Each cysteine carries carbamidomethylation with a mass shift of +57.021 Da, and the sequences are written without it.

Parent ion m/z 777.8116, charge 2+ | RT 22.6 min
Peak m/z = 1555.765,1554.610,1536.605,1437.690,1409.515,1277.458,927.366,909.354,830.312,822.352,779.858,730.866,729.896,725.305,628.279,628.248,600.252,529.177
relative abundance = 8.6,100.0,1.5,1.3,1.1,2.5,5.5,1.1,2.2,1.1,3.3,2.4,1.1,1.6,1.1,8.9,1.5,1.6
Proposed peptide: Y(ph)REVPPPY(ph)DMK
Estimated confidence: near certain
Calculated mass: 1553.6027 Da; Matched intensity: 86%; Bond coverage: 5 of 10; Taxon: Homo sapiens; Residues the ladder does not order: Y1-E3, P7-D9, M10-K11
Fragment ions:
- 830.312: y6
- 927.366: y7
- 529.177: b3
- 628.248: b4
- 725.305: b5
- 822.352: b6
- 1277.458: b9
- 909.354: y7-H2O
- 600.252: a4
- 1554.610: prec

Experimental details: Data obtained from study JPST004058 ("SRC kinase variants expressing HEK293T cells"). Species sampled: Homo sapiens. Conditions of this sample: strain: HEK293T; material: cell lysate; extract: TiO2 phosphopeptide enrichment. Digested with trypsin.